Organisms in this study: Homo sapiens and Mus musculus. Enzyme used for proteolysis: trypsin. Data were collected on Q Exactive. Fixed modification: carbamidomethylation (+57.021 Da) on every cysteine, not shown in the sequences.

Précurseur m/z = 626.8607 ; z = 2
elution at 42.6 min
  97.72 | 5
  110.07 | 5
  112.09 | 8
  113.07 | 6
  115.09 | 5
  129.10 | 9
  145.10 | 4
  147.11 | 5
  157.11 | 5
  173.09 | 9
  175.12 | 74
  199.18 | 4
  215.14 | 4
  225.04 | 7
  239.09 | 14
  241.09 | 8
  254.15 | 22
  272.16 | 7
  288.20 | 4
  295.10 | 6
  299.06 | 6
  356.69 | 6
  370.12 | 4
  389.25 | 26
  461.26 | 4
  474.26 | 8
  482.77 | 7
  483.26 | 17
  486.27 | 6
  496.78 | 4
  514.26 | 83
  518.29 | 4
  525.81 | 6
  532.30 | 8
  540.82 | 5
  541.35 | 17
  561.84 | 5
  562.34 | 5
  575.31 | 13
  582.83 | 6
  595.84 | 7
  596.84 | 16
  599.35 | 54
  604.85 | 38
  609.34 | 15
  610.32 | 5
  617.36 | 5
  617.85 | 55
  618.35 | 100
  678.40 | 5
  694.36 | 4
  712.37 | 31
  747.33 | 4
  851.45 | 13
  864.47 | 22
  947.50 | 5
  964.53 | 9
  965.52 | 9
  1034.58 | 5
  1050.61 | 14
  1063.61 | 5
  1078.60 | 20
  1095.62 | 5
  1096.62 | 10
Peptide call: ATVIRHGETLR
Confidence: 99%
Error: +1.7 ppm; Bonds covered: 8 of 10; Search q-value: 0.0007; Observed mass: 1251.707 Da; Order taken from the database: A1-T2, I4-R5
Annotated peaks:
  97.72 | 5 "n/a"
  110.07 | 5 "imm(H)"
  112.09 | 8 "imm(R-NH3)"
  113.07 | 6 "n/a"
  115.09 | 5 "n/a"
  129.10 | 9 "n/a"
  145.10 | 4 "a2"
  147.11 | 5 "n/a"
  157.11 | 5 "y1-H2O"
  173.09 | 9 "b2"
  175.12 | 74 "y1"
  199.18 | 4 "n/a"
  215.14 | 4 "internal TL"
  225.04 | 7 "n/a"
  239.09 | 14 "n/a"
  241.09 | 8 "n/a"
  254.15 | 22 "b3-H2O"
  272.16 | 7 "b3"
  288.20 | 4 "y2"
  295.10 | 6 "n/a"
  299.06 | 6 "n/a"
  356.69 | 6 "y6^2"
  370.12 | 4 "n/a"
  389.25 | 26 "y3"
  461.26 | 4 "n/a"
  474.26 | 8 "b9-H2O^2"
  482.77 | 7 "y8-NH3^2"
  483.26 | 17 "b9^2"
  486.27 | 6 "n/a"
  496.78 | 4 "n/a"
  514.26 | 83 "n/a"
  518.29 | 4 "y4"
  525.81 | 6 "n/a"
  532.30 | 8 "y9-NH3^2"
  540.82 | 5 "y9^2"
  541.35 | 17 "b5"
  561.84 | 5 "n/a"
  562.34 | 5 "n/a"
  575.31 | 13 "y5"
  582.83 | 6 "y10-NH3^2"
  595.84 | 7 "n/a"
  596.84 | 16 "n/a"
  599.35 | 54 "n/a"
  604.85 | 38 "n/a"
  609.34 | 15 "n/a"
  610.32 | 5 "n/a"
  617.36 | 5 "n/a"
  617.85 | 55 "p-H2O^2"
  618.35 | 100 "p-NH3^2"
  678.40 | 5 "b6"
  694.36 | 4 "y6-H2O"
  712.37 | 31 "y6"
  747.33 | 4 "n/a"
  851.45 | 13 "y7-NH3"
  864.47 | 22 "b8"
  947.50 | 5 "b9-H2O"
  964.53 | 9 "y8-NH3"
  965.52 | 9 "b9"
  1034.58 | 5 "n/a"
  1050.61 | 14 "a10"
  1063.61 | 5 "y9-NH3"
  1078.60 | 20 "b10"
  1095.62 | 5 "n/a"
  1096.62 | 10 "n/a"